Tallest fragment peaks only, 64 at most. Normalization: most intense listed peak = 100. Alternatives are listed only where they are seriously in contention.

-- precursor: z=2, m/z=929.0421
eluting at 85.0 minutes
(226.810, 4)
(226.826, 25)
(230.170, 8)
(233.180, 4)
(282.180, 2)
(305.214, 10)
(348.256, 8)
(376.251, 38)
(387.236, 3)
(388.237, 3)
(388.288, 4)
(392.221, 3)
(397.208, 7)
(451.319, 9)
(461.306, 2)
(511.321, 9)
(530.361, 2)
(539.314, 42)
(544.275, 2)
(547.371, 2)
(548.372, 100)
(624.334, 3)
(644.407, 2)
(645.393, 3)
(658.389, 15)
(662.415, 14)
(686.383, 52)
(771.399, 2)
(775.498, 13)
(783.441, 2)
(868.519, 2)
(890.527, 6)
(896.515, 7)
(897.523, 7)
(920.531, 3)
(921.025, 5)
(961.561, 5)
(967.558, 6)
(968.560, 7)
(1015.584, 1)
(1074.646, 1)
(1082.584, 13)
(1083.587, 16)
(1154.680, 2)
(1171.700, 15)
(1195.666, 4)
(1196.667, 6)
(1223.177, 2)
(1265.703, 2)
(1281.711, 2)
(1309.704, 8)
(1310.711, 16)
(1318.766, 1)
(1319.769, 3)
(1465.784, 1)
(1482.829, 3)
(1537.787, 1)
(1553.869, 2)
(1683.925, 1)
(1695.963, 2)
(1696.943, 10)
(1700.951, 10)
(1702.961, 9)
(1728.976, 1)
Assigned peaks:
282.180 internal-PLA
305.214 intact tag
348.256 a1+
376.251 b1+
397.208 internal-PLAD
451.319 y1+
511.321 a2+
530.361 y2-H2O+
539.314 b2+
548.372 y2+
624.334 internal-PLADLN
644.407 y3-H2O+
645.393 y3-NH3+
658.389 a3+
662.415 y3+
686.383 b3+
775.498 y4+
783.441 b4+
868.519 a5+
890.527 y5+
896.515 b5+
897.523 b5+ 13C
920.531 precursor-NH3++
921.025 precursor-NH3++ 13C
961.561 y6+
967.558 b6+
968.560 b6+ 13C
1074.646 y7+
1082.584 b7+
1083.587 b7+ 13C
1154.680 y8-NH3+
1171.700 y8+
1195.666 b8+
1281.711 a9+
1309.704 b9+
1318.766 y9+
Best match: [TMTpro]-AYFPLADLNPK[TMTpro] (confidence 0.99)
Modifications: a TMTpro tag on the N-terminus and a TMTpro tag on K11
Chemical formula: C76[13C]14H139N15[15N]4O22
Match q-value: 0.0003
Stretches of unproven order: none

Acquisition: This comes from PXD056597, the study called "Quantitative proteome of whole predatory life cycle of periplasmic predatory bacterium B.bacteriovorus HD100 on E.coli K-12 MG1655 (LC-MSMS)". The sample analysed here came from Bdellovibrio bacteriovorus HD100. Peptides were produced with trypsin as the protease. Which instrument? Orbitrap Fusion Lumos.